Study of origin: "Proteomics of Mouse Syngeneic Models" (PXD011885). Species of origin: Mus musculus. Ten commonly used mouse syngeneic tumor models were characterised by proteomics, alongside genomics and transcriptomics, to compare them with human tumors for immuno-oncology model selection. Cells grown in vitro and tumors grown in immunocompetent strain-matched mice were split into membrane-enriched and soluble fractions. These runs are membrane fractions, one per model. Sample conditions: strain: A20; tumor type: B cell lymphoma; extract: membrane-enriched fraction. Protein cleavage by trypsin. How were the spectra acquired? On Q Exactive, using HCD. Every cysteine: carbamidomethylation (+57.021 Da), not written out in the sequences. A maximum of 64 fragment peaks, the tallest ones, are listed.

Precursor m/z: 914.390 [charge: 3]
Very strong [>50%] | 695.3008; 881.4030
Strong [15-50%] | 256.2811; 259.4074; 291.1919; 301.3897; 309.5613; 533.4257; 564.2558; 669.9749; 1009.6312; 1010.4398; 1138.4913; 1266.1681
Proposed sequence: DSCYSQLNQYGTWQESVMACSAR
Estimated probability: 60%
Could also be: something unlisted (confidence 40%)
Annotated peaks:
564.2558,y5
695.3008,y6
881.4030,y8
1010.4398,y9
1138.4913,y10